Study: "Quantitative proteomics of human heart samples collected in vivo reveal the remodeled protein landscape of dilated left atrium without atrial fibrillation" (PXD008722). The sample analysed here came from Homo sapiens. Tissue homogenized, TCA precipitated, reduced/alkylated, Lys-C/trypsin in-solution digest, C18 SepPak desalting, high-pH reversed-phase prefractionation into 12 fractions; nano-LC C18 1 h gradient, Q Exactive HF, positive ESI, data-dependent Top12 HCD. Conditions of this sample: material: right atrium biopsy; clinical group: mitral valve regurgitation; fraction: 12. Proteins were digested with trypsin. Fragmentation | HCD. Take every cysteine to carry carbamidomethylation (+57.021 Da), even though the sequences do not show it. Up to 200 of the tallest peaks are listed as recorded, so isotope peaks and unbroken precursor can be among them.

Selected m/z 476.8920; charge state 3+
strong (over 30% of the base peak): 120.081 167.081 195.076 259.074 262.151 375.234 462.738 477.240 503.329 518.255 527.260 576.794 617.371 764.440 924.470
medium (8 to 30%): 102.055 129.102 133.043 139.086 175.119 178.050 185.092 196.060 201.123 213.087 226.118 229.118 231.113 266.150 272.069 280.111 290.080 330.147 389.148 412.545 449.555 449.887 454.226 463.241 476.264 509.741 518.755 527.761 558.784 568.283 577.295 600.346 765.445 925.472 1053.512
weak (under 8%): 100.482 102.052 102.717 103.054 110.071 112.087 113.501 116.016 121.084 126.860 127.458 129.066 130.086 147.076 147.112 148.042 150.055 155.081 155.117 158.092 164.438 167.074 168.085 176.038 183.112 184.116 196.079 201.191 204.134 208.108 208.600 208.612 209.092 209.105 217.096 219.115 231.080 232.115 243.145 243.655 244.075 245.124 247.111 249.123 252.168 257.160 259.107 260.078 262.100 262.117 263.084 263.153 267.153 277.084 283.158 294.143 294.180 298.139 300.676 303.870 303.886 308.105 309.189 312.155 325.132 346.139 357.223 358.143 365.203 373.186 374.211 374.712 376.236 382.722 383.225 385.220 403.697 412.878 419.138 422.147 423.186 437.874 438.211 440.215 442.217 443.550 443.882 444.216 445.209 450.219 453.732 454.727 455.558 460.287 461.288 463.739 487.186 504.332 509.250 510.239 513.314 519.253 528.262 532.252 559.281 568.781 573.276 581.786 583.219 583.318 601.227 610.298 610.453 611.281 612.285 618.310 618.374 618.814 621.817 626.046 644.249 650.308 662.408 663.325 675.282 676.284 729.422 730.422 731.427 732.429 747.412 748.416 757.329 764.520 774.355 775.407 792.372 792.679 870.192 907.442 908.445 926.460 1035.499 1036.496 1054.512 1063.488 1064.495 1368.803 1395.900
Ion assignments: 175.119 y1, 262.151 y2, 375.234 y3, 503.329 y4, 252.168 y4++, 617.371 y5, 309.189 y5++, 764.440 y6, 382.722 y6++, 924.470 y7, 462.738 y7++, 1053.512 y8, 527.260 y8++, 576.794 y9++, 650.308 y10++, 277.084 b2, 158.092 y1-NH3, 245.124 y2-NH3, 357.223 y3-H2O, 243.655 y4-NH3++, 600.346 y5-NH3, 300.676 y5-NH3++, 747.412 y6-NH3, 374.211 y6-NH3++, 907.442 y7-NH3, 453.732 y7-H2O++, 454.226 y7-NH3++, 1035.499 y8-H2O, 518.255 y8-H2O++, 568.283 y9-NH3++, 618.310 y10-CH4SO++, 213.087 b2-CH4SO, 259.074 b2-H2O, 312.155 b3-CH4SO, 358.143 b3-H2O, 487.186 b4-H2O, 601.227 b5-CH4SO, 102.055 a1, 455.558 p-CH4SO+++, 183.112 internal IS-H2O, 201.123 internal IS, 219.115 internal M[+15.9949]V-CO, 229.118 internal VE, 243.145 internal NK, 247.111 internal M[+15.9949]V, 262.117 internal FN, 272.069 internal EC-H2O, 280.111 internal CF-CO, 290.080 internal EC, 308.105 internal CF, 389.148 internal VEC, 422.147 internal CFN, 112.087 imm. R-NH3, 120.081 imm. F, 133.043 imm. C(cam), 121.084 imm. F isotope, 184.116 internal IS-H2O isotope, 260.078 b2-H2O isotope, 263.153 y2 isotope, 374.712 y6-NH3++ isotope, 376.236 y3 isotope, 383.225 y6++ isotope, 454.727 y7-NH3++ isotope, 463.241 y7++ isotope, 463.739 y7++ 2nd isotope, 504.332 y4 isotope, 518.755 y8-H2O++ isotope, 519.253 y8-H2O++ 2nd isotope, 527.761 y8++ isotope, 528.262 y8++ 2nd isotope, 568.781 y9-NH3++ isotope, 577.295 y9++ isotope, 618.374 y5 isotope, 618.814 y10-CH4SO++ isotope, 748.416 y6-NH3 isotope, 765.445 y6 isotope, 908.445 y7-NH3 isotope, 925.472 y7 isotope, 1036.496 y8-H2O isotope, 1054.512 y8 isotope
ID: EM[+15.9949]VECFNKISR, 0.99
Modified residues: oxidation on M2; Precursor error: +0.3 ppm; Matched intensity: 64%; Bond coverage: 10 of 10; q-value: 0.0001